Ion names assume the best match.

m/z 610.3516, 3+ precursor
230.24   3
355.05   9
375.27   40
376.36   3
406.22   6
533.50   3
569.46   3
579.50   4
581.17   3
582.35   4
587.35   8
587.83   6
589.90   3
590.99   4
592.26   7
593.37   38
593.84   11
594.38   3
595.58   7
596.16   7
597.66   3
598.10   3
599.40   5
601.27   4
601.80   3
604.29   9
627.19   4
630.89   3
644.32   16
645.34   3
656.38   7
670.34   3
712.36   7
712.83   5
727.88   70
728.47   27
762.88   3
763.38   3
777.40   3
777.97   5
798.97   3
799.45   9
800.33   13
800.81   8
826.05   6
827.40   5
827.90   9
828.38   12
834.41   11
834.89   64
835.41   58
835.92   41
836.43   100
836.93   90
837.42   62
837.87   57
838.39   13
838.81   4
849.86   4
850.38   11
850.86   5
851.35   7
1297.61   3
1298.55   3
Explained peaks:
y3+	375.27
y6+	644.32
y8++	587.35
y9++	630.89
y10++	712.36
b1+	406.22
b2+	569.46
b3+	656.38
b5++	593.37
b7++	670.34
b8++	727.88
b9++	777.40
b10++	828.38
parent-H2O+++	604.29
y3+ isotope	376.36
y6+ isotope	645.34
Call: [TMTpro]-TYSPK[TMTpro]PGDVTR [very strong, 99%]
Modified residues: a TMTpro tag on the N-terminus and a TMTpro tag on K5; Calculated monoisotopic mass: 1828.0340 Da; Cleavages seen: 8 of 10; Neutral mass: 1828.033 Da

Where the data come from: organism=Streptomyces formicae. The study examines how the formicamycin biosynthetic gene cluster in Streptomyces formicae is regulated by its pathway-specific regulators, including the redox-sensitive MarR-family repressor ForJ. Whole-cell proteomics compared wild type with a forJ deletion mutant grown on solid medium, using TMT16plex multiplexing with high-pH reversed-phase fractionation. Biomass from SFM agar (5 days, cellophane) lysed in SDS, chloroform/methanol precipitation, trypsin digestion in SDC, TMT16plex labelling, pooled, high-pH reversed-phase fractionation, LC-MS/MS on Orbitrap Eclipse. Recorded for this sample: material: whole-cell biomass; medium: SFM agar; time: 5 days growth. The protease here was trypsin. MS/MS on Orbitrap Eclipse, fragmentation by CID. Fragment masses are of low resolution, good to about 0.5 m/z.